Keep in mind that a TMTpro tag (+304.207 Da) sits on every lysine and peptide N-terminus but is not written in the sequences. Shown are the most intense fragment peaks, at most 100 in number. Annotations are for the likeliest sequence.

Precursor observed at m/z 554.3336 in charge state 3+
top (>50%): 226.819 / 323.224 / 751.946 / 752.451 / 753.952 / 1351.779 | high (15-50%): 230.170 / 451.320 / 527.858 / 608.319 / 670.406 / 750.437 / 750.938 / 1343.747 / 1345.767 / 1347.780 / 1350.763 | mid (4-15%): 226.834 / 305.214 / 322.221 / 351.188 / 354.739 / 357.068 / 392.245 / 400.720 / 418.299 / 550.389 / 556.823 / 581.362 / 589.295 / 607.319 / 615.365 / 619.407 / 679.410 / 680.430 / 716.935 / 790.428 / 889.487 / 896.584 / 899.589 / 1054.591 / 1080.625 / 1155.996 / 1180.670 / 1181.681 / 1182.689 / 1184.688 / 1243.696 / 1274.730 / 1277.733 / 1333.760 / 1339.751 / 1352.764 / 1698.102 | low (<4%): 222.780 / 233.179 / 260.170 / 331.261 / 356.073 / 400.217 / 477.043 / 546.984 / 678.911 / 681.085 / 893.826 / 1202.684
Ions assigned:
tag ion: 305.214
y3++: 354.739
b1: 418.299
b2: 581.362
b3: 680.430
y7: 1080.625
y8: 1243.696
Sequence: LYVASDTKR (fairly high)
Formula: C62[13C]14H127N15[15N]4O21 | Monoisotopic mass: 1659.9805 Da | Error: -0.9 ppm | Share of listed intensity explained: 5% | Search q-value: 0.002 | Source protein: Phage related tail fibre protein (Bd2565, Q6MK48) | Residues: 471-479 | Organism: Bdellovibrio bacteriovorus | Residues whose order the peaks leave open: A4-D6, T7-R9

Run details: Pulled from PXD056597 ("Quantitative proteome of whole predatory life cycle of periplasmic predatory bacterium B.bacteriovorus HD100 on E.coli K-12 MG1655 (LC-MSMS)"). Source organism: Bdellovibrio bacteriovorus HD100. The sample: strain: HD100 and K-12 MG1655; material: cell pellet; genotype: wild type; medium: Ca/HEPES buffer. Digestion was done with trypsin. MS used: Orbitrap Fusion Lumos.